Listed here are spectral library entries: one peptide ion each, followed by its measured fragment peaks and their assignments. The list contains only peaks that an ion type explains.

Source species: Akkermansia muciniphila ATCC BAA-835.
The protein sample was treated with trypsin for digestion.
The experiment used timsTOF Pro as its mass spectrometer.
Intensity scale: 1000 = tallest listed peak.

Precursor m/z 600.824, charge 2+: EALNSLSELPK
226.16   94 [y2-H2O]
244.17   284 [y2]
314.17   143 [b3]
357.25   170 [y3]
486.29   109 [y4]
497.23   221 [b5-H2O]
515.24   74 [b5]
573.32   827 [y5]
591.82   67 [parent-H2O(2+)]
610.31   77 [b6-H2O]
686.41   510 [y6]
755.43   63 [y7-H2O]
773.44   1000 [y7]
887.48   895 [y8]
982.55   215 [y9-H2O]
983.55   219 [y9-NH3]
1000.56   168 [y9]
1054.58   80 [y10-NH3]
1200.64   174 [parent]
P(correct): 0.99

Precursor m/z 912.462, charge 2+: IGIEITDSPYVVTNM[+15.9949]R
385.25   21 [a4]
413.24   109 [b4]
526.32   84 [b5]
537.24   100 [y4]
609.36   21 [b6-H2O]
636.31   99 [y5]
717.37   42 [y6-H2O]
735.38   18 [y6]
742.40   35 [b7]
801.43   19 [a8]
829.43   60 [b8]
995.49   82 [y8]
1082.53   33 [y9]
1197.55   19 [y10]
1540.74   20 [y13]
1823.92   1000 [parent]
P(correct): 0.99

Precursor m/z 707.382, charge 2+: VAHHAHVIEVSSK
308.17   28 [b3]
321.18   24 [y3]
417.23   13 [a4]
420.24   13 [y4]
445.23   12 [b4]
516.27   26 [b5]
549.29   14 [y5]
653.33   17 [b6]
657.84   14 [y12(2+)]
662.37   11 [y6]
698.38   16 [parent-H2O(2+)]
698.88   16 [parent-NH3(2+)]
752.39   23 [b7]
865.48   15 [b8]
898.50   21 [y8]
969.54   22 [y9]
994.52   14 [b9]
1106.59   35 [y10]
1162.61   11 [b11-H2O]
1243.65   73 [y11]
1249.64   12 [b12-H2O]
1413.76   1000 [parent]
P(correct): 0.99

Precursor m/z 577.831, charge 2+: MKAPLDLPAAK
260.14   160 [b2]
313.17   45 [b3-H2O]
331.18   218 [b3]
386.24   224 [y4]
412.75   166 [y8(2+)]
439.25   66 [PLDL internal]
448.26   79 [y9(2+)]
482.29   58 [y5-NH3]
499.32   81 [y5]
503.80   24 [y10-NH3(2+)]
512.32   118 [y10(2+)]
569.31   33 [parent-NH3(2+)]
614.35   77 [y6]
656.34   49 [b6]
727.43   79 [y7]
806.47   31 [y8-H2O]
824.48   827 [y8]
895.52   656 [y9]
1154.66   1000 [parent]
P(correct): 0.99

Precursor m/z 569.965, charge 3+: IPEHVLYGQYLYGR
364.16   112 [PEH internal]
395.20   540 [y3]
477.25   129 [b4]
508.29   942 [y4]
548.32   97 [a5]
576.31   399 [b5]
661.40   76 [a6]
671.35   1000 [y5]
689.39   407 [b6]
782.38   107 [y6-NH3]
824.47   73 [a7]
839.39   198 [y7-NH3]
852.46   186 [b7]
856.43   273 [y7]
1002.46   73 [y8-NH3]
1019.49   100 [y8]
1037.54   305 [b9]
1594.80   545 [y13]
1707.88   119 [parent]
P(correct): 0.99